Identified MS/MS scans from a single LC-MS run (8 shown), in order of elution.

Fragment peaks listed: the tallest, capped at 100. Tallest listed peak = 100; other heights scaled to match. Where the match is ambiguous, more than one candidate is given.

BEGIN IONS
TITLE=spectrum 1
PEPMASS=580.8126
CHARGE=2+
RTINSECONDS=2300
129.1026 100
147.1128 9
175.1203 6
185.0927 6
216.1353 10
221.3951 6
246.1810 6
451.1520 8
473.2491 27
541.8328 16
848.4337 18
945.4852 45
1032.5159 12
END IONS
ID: KSPSDTEGLVK, firm
Modified residues: none; Chemical formula: C49H85N13O19; Theoretical neutral mass: 1159.6085 Da; Share of listed intensity explained: 87%
Fragment annotation: 129.1026 -> y1-18, 147.1128 -> y1, 185.0927 -> int(SP), 216.1353 -> b2, 246.1810 -> y2, 473.2491 -> y9(2+), 848.4337 -> y8, 945.4852 -> y9, 1032.5159 -> y10

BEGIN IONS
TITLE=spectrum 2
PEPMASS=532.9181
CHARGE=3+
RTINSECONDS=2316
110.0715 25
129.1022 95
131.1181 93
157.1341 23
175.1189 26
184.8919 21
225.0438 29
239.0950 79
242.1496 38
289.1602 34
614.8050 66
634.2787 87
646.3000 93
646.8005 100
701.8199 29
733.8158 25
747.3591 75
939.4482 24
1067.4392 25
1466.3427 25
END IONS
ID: LQGEM[Oxidation]M[Oxidation]KLSEENR, good
Modified residues: oxidation on M5 and oxidation on M6; Chemical formula: C63H109N19O25S2; Theoretical neutral mass: 1595.7283 Da; Share of listed intensity explained: 28%
Fragment annotation: 175.1189 -> y1, 242.1496 -> b2, 289.1602 -> y2, 634.2787 -> y5, 733.8158 -> y12-17(2+), 747.3591 -> y6

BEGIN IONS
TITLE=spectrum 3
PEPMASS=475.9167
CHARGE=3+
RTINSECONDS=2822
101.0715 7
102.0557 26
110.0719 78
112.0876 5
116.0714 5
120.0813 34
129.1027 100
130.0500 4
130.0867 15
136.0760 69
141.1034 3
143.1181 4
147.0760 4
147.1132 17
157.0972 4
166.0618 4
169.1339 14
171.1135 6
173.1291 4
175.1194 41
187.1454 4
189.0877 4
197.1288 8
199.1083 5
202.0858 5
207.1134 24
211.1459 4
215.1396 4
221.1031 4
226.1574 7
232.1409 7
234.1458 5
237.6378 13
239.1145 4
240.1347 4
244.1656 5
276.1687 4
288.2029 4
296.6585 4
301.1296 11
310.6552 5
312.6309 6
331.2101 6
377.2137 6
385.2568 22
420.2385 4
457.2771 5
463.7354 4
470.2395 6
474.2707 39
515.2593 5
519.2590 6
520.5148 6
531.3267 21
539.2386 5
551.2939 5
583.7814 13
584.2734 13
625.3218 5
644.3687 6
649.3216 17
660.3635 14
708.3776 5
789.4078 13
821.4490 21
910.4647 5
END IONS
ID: KLEEHEESLVGR, firm
Modified residues: none; Chemical formula: C60H100N18O22; Theoretical neutral mass: 1424.7260 Da; Share of listed intensity explained: 33%
Fragment annotation: 102.0557 -> Imm-E, 110.0719 -> Imm-H, 112.0876 -> Imm-R-17, 175.1194 -> y1, 232.1409 -> y2, 310.6552 -> b5-17(2+), 331.2101 -> y3, 463.7354 -> y8(2+), 470.2395 -> parent-17(3+), 519.2590 -> y9-18(2+), 531.3267 -> y5, 583.7814 -> y10-18(2+), 584.2734 -> y10-17(2+), 649.3216 -> y11(2+), 660.3635 -> y6, 789.4078 -> y7

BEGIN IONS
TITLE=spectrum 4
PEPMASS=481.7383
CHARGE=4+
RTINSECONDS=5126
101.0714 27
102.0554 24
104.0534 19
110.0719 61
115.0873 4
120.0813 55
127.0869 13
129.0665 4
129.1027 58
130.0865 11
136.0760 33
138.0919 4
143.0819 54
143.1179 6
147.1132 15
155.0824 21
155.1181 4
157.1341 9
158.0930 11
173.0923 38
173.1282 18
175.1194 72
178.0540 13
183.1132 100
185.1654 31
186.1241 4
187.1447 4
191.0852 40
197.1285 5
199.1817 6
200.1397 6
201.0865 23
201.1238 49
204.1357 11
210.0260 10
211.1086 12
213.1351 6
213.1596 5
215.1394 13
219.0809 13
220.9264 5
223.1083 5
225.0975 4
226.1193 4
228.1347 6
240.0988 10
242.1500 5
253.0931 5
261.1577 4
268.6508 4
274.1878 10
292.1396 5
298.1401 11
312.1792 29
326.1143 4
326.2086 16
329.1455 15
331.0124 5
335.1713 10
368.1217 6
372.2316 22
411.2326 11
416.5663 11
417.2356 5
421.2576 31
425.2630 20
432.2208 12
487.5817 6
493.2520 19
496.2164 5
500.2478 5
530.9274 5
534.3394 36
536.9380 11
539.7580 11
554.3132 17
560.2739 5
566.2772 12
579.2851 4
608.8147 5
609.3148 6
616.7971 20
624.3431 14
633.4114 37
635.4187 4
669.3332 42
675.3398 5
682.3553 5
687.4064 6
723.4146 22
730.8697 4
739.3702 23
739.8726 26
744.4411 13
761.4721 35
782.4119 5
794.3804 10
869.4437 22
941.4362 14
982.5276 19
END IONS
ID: EVSMDDHKLSLDELHR, firm
Modified residues: none; Chemical formula: C80H130N24O29S; Theoretical neutral mass: 1922.9156 Da; Share of listed intensity explained: 33%
Fragment annotation: 102.0554 -> a1, 104.0534 -> Imm-M, 110.0719 -> Imm-H, 158.0930 -> y1-17, 175.1194 -> y1, 201.1238 -> a2, 211.1086 -> b2-18, 213.1351 -> y3(2+), 268.6508 -> y4-18(2+), 298.1401 -> b3-18, 312.1792 -> y2, 335.1713 -> y5(2+), 368.1217 -> int(DDH), 416.5663 -> y10(3+), 425.2630 -> y3, 493.2520 -> y12(3+), 496.2164 -> int(DDHK), 536.9380 -> y13(3+), 554.3132 -> y4, 624.3431 -> y10(2+), 669.3332 -> y5, 730.8697 -> y12-17(2+), 739.3702 -> y12(2+), 739.8726 -> y12(2+) isotope, 782.4119 -> y6, 869.4437 -> y7, 982.5276 -> y8

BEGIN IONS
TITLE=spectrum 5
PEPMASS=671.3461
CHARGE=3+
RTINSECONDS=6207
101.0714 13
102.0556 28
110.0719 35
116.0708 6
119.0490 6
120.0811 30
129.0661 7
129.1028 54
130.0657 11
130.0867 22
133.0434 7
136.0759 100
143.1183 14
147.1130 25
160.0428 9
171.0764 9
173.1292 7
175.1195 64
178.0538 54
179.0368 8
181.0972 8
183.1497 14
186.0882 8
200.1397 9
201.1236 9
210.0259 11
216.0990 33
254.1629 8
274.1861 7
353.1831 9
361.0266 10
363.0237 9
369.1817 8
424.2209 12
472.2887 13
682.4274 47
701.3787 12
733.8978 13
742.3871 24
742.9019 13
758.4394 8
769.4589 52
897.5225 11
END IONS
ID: NTNAGAPPGTAYQSPLPLSR, good
Modified residues: none; Chemical formula: C87H138N26O29; Theoretical neutral mass: 2011.0123 Da; Share of listed intensity explained: 45%
Fragment annotation: 101.0714 -> Imm-Q, 129.0661 -> int(AG), 136.0759 -> Imm-Y, 173.1292 -> int(LS-28), 175.1195 -> y1, 186.0882 -> int(NA), 201.1236 -> int(LS), 216.0990 -> b2, 353.1831 -> int(PPGT), 424.2209 -> int(PPGTA), 472.2887 -> y4, 682.4274 -> y6, 769.4589 -> y7, 897.5225 -> y8

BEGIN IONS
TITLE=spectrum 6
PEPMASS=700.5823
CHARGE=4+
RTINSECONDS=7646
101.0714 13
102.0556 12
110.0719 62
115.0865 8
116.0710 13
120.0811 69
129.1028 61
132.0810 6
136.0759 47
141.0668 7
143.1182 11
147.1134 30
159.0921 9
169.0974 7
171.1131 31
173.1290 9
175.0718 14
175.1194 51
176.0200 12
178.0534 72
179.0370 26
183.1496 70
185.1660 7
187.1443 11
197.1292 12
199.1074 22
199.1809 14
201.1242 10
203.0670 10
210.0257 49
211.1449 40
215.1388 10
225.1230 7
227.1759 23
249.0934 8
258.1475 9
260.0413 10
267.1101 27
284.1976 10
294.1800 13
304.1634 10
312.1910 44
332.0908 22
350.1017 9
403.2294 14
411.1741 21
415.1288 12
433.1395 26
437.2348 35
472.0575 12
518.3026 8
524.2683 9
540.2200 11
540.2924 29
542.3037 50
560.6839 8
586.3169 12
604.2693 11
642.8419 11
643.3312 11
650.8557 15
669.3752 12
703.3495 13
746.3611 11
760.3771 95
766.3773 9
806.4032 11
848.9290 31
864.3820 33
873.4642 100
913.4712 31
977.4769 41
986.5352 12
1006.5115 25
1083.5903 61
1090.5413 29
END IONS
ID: DSM[Oxidation]TISWHEPLSDGGSPILGYHVER, firm
Modified residues: oxidation on M3; Chemical formula: C122H183N33O41S; Theoretical neutral mass: 2798.2970 Da; Share of listed intensity explained: 58%
Fragment annotation: 102.0556 -> Imm-E, 110.0719 -> Imm-H, 136.0759 -> Imm-Y, 143.1182 -> int(LG-28), 159.0921 -> Imm-W, 171.1131 -> int(LG), 173.1290 -> int(IS-28), 175.0718 -> a2, 175.1194 -> y1, 183.1496 -> int(PL-28), 187.1443 -> int(TI-28), 197.1292 -> int(TI-18), 199.1809 -> int(IL-28), 201.1242 -> int(IS), 203.0670 -> b2, 211.1449 -> int(PL), 215.1388 -> int(TI), 227.1759 -> int(IL), 249.0934 -> int(M[Oxidation]T), 267.1101 -> int(HE), 284.1976 -> int(ILG), 304.1634 -> y2, 332.0908 -> b3-18, 350.1017 -> b3, 403.2294 -> y3, 433.1395 -> b4-18, 437.2348 -> y7(2+), 540.2200 -> int(SWHE), 540.2924 -> y4, 542.3037 -> y9(2+), 642.8419 -> y12(2+), 703.3495 -> y5, 760.3771 -> y6, 848.9290 -> y16(2+), 873.4642 -> y7, 913.4712 -> y17(2+), 986.5352 -> y8, 1083.5903 -> y9

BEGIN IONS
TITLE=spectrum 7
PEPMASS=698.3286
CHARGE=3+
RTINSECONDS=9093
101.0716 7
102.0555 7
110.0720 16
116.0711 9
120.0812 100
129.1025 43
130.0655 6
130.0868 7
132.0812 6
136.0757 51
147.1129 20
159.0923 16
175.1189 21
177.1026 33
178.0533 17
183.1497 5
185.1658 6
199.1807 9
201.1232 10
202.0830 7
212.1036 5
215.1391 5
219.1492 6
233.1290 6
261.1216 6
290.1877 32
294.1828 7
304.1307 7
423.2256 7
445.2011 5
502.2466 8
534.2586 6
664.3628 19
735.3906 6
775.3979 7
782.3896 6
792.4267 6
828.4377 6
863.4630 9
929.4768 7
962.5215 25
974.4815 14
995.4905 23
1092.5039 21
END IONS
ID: GSSNVFSM[Oxidation]FEQAQIQEFK, good
Modified residues: oxidation on M8; Chemical formula: C92H137N23O31S; Theoretical neutral mass: 2091.9572 Da; Share of listed intensity explained: 41%
Fragment annotation: 101.0716 -> Imm-Q, 102.0555 -> Imm-E, 120.0812 -> Imm-F, 129.1025 -> y1-18, 130.0868 -> y1-17, 147.1129 -> y1, 294.1828 -> y2, 423.2256 -> y3, 445.2011 -> b5, 534.2586 -> y4-17, 664.3628 -> y5, 775.3979 -> y6-17, 792.4267 -> y6, 863.4630 -> y7, 974.4815 -> y8-17

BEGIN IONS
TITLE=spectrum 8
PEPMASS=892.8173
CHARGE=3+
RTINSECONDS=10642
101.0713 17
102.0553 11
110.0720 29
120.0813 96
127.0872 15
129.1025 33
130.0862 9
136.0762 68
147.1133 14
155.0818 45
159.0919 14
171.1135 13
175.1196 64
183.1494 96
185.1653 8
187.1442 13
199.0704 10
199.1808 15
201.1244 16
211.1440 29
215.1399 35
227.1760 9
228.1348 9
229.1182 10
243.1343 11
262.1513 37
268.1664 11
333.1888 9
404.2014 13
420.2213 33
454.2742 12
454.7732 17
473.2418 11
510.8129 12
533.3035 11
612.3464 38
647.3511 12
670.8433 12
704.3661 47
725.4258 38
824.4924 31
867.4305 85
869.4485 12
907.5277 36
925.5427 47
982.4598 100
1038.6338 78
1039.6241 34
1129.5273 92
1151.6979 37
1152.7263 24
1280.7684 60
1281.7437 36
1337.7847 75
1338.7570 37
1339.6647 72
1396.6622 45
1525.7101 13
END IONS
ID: INRIDIVTLLEGPIFDYGNISGTR, firm
Modified residues: none; Chemical formula: C120H194N32O37; Theoretical neutral mass: 2675.4283 Da; Share of listed intensity explained: 81%
Fragment annotation: 102.0553 -> Imm-E, 120.0813 -> Imm-F, 127.0872 -> int(GP-28), 136.0762 -> Imm-Y, 155.0818 -> int(GP), 175.1196 -> y1, 183.1494 -> int(PI-28), 187.1442 -> int(TL-28), 199.1808 -> int(LL-28), 201.1244 -> int(VT), 211.1440 -> int(PI), 215.1399 -> int(TL), 227.1760 -> int(LL), 228.1348 -> b2, 229.1182 -> int(ID), 243.1343 -> int(LE), 268.1664 -> int(GPI), 333.1888 -> y3, 420.2213 -> y4, 454.2742 -> b8-18(2+), 473.2418 -> int(PIFD), 510.8129 -> b9-18(2+), 533.3035 -> y5, 612.3464 -> b5, 647.3511 -> y6, 704.3661 -> y7, 725.4258 -> b6, 824.4924 -> b7, 867.4305 -> y8, 907.5277 -> b8-18, 925.5427 -> b8, 982.4598 -> y9, 1038.6338 -> b9, 1129.5273 -> y10, 1151.6979 -> b10, 1280.7684 -> b11, 1337.7847 -> b12, 1339.6647 -> y12, 1396.6622 -> y13, 1525.7101 -> y14

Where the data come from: The study's record names Homo sapiens and Mus musculus. Sample conditions: material: iPSC-derived cardiomyocytes; time: day 39 of differentiation; extract: mitochondria-enriched protein extract. The peptides result from digestion with trypsin. Analysis was carried out on Q Exactive.